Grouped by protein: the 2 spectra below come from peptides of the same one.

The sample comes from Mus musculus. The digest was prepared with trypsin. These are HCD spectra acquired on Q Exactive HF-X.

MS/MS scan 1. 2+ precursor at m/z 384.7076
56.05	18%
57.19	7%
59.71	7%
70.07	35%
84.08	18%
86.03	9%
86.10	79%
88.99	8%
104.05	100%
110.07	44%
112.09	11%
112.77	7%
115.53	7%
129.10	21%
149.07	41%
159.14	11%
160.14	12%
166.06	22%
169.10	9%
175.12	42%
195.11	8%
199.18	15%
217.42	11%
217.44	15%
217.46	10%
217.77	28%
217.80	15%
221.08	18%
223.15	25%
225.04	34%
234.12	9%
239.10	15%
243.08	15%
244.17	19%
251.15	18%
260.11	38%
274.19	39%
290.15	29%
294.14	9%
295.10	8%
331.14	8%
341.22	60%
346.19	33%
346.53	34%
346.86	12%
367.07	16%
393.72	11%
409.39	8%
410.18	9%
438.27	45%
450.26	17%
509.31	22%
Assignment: MQAPPPK 95%
Interpreted peaks: 70.07 -> imm(P); 84.08 -> imm(K-NH3); 104.05 -> imm(M); 129.10 -> y1-H2O; 243.08 -> b2-NH3; 244.17 -> y2; 260.11 -> b2; 331.14 -> b3; 341.22 -> y3; 410.18 -> b4-H2O; 438.27 -> y4; 509.31 -> y5

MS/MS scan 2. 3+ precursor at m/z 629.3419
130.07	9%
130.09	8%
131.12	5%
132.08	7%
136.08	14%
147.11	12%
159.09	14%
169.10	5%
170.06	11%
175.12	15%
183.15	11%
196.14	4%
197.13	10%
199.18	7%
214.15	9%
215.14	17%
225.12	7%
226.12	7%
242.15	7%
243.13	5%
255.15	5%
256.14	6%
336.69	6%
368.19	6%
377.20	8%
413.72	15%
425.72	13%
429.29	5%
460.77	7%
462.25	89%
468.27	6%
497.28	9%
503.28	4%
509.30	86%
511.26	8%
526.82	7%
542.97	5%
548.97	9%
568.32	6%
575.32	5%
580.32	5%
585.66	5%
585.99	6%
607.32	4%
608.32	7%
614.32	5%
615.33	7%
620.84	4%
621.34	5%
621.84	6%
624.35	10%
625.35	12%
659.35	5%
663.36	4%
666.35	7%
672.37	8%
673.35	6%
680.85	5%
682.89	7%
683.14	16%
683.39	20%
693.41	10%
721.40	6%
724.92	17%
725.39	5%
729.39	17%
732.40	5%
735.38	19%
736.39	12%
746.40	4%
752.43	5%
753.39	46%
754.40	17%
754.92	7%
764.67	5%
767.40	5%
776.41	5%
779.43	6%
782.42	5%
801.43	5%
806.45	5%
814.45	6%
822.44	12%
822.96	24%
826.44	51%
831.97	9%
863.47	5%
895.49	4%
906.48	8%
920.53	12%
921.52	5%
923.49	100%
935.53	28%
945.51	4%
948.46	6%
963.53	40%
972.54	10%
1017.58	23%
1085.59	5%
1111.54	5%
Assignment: ELPREQPLPPGPIGTER 99%
Interpreted peaks: 175.12 -> y1; 215.14 -> a2; 225.12 -> b2-H2O; 226.12 -> int(QP); 243.13 -> b2; 336.69 -> y6^2; 368.19 -> b6-H2O^2; 377.20 -> b6^2; 413.72 -> y8^2; 425.72 -> b7^2; 462.25 -> y9^2; 511.26 -> int(PREQ); 575.32 -> y5; 607.32 -> b5-H2O; 672.37 -> y6; 721.40 -> int(PREQPL); 725.39 -> a6; 729.39 -> y7; 732.40 -> b14-H2O^2; 735.38 -> b6-H2O; 753.39 -> b6; 822.44 -> y15^2; 826.44 -> y8; 923.49 -> y9; 935.53 -> a8; 945.51 -> b8-H2O; 963.53 -> b8

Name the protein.
Protein PRRC2A (Prrc2a, Q7TSC1).